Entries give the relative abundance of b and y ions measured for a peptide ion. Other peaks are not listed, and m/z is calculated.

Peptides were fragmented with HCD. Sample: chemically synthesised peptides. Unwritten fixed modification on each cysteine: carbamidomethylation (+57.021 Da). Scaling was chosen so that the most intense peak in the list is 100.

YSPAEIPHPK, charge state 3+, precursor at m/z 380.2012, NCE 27
147.11|9 "y1+"
239.64|12 "y4++"
244.17|96 "y2+"
251.10|48 "b2+"
296.18|3 "y5++"
381.22|14 "y3+"
396.22|7 "y7++"
419.19|5 "b4+"
444.75|96 "y8++"
478.28|100 "y4+"
488.27|8 "y9++"
548.24|4 "b5+"
591.36|26 "y5+"
661.32|19 "b6+"
720.40|50 "y6+"
791.44|76 "y7+"
888.49|2 "y8+"

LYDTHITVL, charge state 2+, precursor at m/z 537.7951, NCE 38
132.10|73 "y1+"
231.17|22 "y2+"
277.15|19 "b2+"
315.65|5 "b5++"
372.19|2 "b6++"
392.18|7 "b3+"
493.23|8 "b4+"
582.36|7 "y5+"
630.29|100 "b5+"
683.41|4 "y6+"
743.37|27 "b6+"
798.44|6 "y7+"
844.42|16 "b7+"
943.49|4 "b8+"
961.50|3 "y8+"

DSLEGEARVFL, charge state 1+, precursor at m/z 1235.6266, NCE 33
203.07|1 "b2+"
279.17|2 "y2+"
316.15|4 "b3+"
378.24|1 "y3+"
445.19|6 "b4+"
502.21|5 "b5+"
534.34|6 "y4+"
605.38|59 "y5+"
631.26|9 "b6+"
702.29|6 "b7+"
734.42|2 "y6+"
791.44|53 "y7+"
858.40|23 "b8+"
920.48|3 "y8+"
957.46|5 "b9+"
1033.57|4 "y9+"
1104.53|8 "b10+"
1120.60|100 "y10+"